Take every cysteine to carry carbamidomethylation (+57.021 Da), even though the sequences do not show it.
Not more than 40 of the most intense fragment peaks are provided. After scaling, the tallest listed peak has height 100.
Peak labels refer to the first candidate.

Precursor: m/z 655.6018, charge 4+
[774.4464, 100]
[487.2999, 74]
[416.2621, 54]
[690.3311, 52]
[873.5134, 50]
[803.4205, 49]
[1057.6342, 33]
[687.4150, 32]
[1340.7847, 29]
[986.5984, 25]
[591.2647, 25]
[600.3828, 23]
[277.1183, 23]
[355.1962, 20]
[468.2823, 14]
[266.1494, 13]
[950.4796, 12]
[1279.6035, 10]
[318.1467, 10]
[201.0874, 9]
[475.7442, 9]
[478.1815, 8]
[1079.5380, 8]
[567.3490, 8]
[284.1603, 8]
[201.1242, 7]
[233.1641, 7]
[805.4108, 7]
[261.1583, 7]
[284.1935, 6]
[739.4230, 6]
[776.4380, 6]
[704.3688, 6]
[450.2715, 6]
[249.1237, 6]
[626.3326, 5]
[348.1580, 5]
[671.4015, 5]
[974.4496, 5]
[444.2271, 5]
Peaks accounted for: 416.2621 y4, 487.2999 y5, 600.3828 y6, 687.4150 y7, 774.4464 y8, 873.5134 y9, 986.5984 y10, 1057.6342 y11, 1340.7847 y14, 318.1467 b3, 478.1815 b4, 591.2647 b5, 690.3311 b6, 803.4205 b7, 950.4796 b8, 1079.5380 b9, 1279.6035 b11, 626.3326 b6-CH4SO, 201.0874 internal-EA, 201.1242 internal-SL, 233.1641 internal-LF-CO, 249.1237 internal-FE-CO, 261.1583 internal-LF, 266.1494 internal-PSV-H2O, 277.1183 internal-FE, 284.1603 internal-PSV, 348.1580 internal-FEA, 355.1962 internal-PSVA, 444.2271 internal-VACI, 468.2823 internal-PSVAL, 567.3490 internal-PSVALV
Candidates, best first:
* M[+15.9949]VACIVLFEAEPSVALVSSLAGALR 0.99
Modifications: oxidation on M1; Formula: C116H195N29O35S2; Backbone bonds with an ion: 16 of 24; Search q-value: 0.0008; Residues the ladder does not order: M1-A3, A10-E11, P12-V14, G22-R25

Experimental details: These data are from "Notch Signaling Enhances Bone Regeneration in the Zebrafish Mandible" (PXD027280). The sample comes from Danio rerio. Conditions of this sample: material: regenerating mandible tissue. Digestion enzyme: trypsin. Spectrometer: Q Exactive HF. The peak lists were processed by MaxQuant, which moves fragments of known charge to their 1+ m/z.